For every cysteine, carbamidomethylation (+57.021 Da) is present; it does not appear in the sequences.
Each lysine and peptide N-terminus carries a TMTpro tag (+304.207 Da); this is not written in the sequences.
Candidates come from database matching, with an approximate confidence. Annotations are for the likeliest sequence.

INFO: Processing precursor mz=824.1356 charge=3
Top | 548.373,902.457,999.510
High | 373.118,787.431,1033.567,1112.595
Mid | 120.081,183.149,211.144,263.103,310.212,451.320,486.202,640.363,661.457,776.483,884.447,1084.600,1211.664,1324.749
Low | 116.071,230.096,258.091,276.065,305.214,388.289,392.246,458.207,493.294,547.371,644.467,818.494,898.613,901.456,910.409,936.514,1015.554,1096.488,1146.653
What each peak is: {"imm(F)": 120.081, "PI-CO internal": 183.149, "PI internal": 211.144, "PC-CO internal": 230.096, "PC internal": 258.091, "FD internal": 263.103, "CD internal": 276.065, "tag ion": 305.214, "PIV internal": 310.212, "PCD internal": 373.118, "b1": 392.246, "y1": 451.320, "LPCD internal": 486.202, "b2": 493.294, "y2": 548.373, "b3": 640.363, "y3": 661.457, "y4": 776.483, "b4": 787.431, "b5-H2O": 884.447, "b5": 902.457, "y5": 936.514, "b6": 999.510, "y6-H2O": 1015.554, "y6": 1033.567, "a7": 1084.600, "b7": 1112.595, "y7": 1146.653, "b8": 1211.664, "b9": 1324.749}
Interpretation: STFFDPIVLLPCDLPK (prob. 99%)
Modified residues: only the fixed ones
Calculated mass: 2469.3839 Da
Precursor error: +0.5 ppm
Share of listed intensity explained: 95%
Bond coverage: 15 of 15
Protein match: 1-acylglycerol-3-phosphate O-acyltransferase 7 (Lysophosphatidic acid acyltransferase, eta) (Predicted) (Lpcat4, A6HP43)
Residues: 130-145
Precursor neutral mass: 2469.385 Da

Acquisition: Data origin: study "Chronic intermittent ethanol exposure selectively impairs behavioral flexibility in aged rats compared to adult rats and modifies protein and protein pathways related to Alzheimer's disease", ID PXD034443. Source species: Rattus norvegicus. Recorded for this sample: material: hippocampus; time: young adult (8 weeks old at start); tmt mix: ethanol gavage and water gavage rats; fraction: 14. Enzyme used for proteolysis: trypsin. MS used: Q Exactive HF.